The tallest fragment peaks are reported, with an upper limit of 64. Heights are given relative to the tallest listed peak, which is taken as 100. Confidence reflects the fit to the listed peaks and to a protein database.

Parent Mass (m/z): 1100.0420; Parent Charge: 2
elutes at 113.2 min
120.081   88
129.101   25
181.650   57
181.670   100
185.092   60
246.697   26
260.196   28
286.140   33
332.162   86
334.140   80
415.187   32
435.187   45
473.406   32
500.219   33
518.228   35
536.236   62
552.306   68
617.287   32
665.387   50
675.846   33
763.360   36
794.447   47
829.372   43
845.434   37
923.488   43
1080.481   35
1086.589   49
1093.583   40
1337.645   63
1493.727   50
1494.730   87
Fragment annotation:
120.081 → F immonium
129.101 → y1-H2O
185.092 → b2-H2O
260.196 → y2
286.140 → int ADV
332.162 → b3-H2O
334.140 → int FAD
435.187 → int TFAD
518.228 → b5-H2O
536.236 → b5
552.306 → y4
617.287 → b6-H2O
665.387 → y5
763.360 → b8
923.488 → y7
1093.583 → y9
1337.645 → y11
1493.727 → y13
1494.730 → y13 isotope
Match: TTFADVAGVDEAVEELYEIK
Match probability: 90%
Formula: C98H151N21O36
Error: +2.9 ppm
Organism: Mycobacterium tuberculosis

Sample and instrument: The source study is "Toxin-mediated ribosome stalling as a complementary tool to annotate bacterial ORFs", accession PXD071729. The biological source of the sample is Mycobacterium tuberculosis H37Rv. The peptides result from digestion with trypsin. Instrument | Orbitrap Eclipse.